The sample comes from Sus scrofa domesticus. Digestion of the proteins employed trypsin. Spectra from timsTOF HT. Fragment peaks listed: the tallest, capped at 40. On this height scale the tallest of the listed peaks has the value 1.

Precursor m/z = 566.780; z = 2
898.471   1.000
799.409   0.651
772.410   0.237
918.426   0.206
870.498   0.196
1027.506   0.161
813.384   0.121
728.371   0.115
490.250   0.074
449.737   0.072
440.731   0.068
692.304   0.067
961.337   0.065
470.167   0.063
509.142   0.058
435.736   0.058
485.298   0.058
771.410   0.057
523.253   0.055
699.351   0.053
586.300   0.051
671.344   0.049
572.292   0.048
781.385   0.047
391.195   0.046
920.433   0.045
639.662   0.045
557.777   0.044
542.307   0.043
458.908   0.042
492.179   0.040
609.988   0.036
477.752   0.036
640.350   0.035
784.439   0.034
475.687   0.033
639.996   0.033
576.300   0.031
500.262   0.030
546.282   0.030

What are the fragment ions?
y9 (918.43); b6 (671.34); b7 (728.37); b8 (799.41); b9 (898.47); b9^2 (449.74); b10 (1027.51); b8-H2O (781.39); b8-H2O^2 (391.20); b9-H2O^2 (440.73); a8 (771.41); precursor-H2O^2 (557.78)

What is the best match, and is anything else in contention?
- TINREGGAVES, near certain

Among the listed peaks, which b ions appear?
b6, b7, b8, b9 and b10.